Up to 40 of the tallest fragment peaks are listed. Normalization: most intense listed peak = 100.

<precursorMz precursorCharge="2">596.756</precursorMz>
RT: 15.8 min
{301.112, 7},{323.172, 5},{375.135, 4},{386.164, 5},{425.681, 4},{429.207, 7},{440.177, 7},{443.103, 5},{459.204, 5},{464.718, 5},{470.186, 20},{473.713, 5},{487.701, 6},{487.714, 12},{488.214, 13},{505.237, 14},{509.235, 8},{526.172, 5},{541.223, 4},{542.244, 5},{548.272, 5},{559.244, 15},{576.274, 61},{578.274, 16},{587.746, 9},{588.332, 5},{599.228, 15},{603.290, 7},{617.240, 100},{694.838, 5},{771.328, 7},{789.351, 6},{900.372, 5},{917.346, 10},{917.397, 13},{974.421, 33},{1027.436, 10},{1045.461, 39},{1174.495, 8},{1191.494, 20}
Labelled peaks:
  301.112 internal NDA
  386.164 b7-NH3++
  429.207 internal KNDA
  459.204 b8++
  470.186 internal PDEGA
  487.714 b9++
  488.214 b4-NH3
  505.237 b4
  559.244 b5-NH3
  576.274 b5
  587.746 parent-H2O++
  599.228 y6-H2O
  617.240 y6
  771.328 b7-NH3
  900.372 b8-NH3
  917.346 y9
  917.397 b8
  974.421 b9
  1027.436 b10-H2O
  1045.461 b10
Sequence: FKNDAPDEGAE [99%]
Calculated monoisotopic mass: 1191.5044 Da | Explained intensity: 75% | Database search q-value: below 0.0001 | Source protein: Helix-turn-helix DNA-binding protein RodZ (rodZ, A0A0H3C4V7) | Protein positions: 105-115 | Species: Caulobacter vibrioides | Precursor neutral mass: 1191.497 Da | Specificity: one end was not made by the enzyme | Stretches of unproven order: F1-K2, N3-D4, P6-E8

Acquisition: Sample source (organism): Caulobacter vibrioides NA1000. Peptides were generated by digestion with trypsin. Instrument of acquisition: timsTOF Pro.